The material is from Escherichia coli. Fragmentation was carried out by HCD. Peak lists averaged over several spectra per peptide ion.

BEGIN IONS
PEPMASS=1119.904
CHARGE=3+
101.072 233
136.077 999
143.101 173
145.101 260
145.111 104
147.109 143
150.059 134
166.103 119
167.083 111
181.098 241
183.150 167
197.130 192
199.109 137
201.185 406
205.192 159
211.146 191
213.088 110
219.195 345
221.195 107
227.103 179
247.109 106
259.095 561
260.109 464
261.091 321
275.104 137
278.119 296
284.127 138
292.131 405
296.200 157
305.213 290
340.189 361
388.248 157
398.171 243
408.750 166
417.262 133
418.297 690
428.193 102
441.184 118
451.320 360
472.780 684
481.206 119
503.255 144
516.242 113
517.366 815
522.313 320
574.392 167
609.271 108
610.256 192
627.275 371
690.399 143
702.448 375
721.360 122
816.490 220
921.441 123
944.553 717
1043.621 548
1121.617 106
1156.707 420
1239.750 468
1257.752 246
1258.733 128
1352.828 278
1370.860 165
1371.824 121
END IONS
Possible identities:
1. [iTRAQ8plex]-LVGQNQVITIPEGNTQPLEYFAAEYQM 99%
Mods: an iTRAQ 8-plex tag on the N-terminus; Chemical formula: C144[13C]7H233N36[15N]O47S; Theoretical neutral mass: 3356.6905 Da; Share of listed intensity explained: 62%; Backbone bonds with an ion: 13 of 26; Protein's organism: Escherichia coli
Fragment ions: 101.072 = Q immonium, 136.077 = Y immonium, 150.059 = y1, 183.150 = int(IP-28), 199.109 = int(PE-28), 211.146 = int(IP), 227.103 = int(PE), 260.109 = y2-18, 261.091 = y2-17, 278.119 = y2, 284.127 = int(PEG), 292.131 = int(YQ), 305.213 = intact tag, 340.189 = int(IPE), 398.171 = int(PEGN), 418.297 = b1, 428.193 = int(GQNQ), 441.184 = y3, 503.255 = int(PLEY), 517.366 = b2, 574.392 = b3, 627.275 = int(PEGNTQ), 702.448 = b4, 721.360 = int(PLEYFA), 816.490 = b5, 944.553 = b6, 1043.621 = b7, 1156.707 = b8, 1239.750 = b9-18, 1257.752 = b9, 1352.828 = b10-18, 1370.860 = b10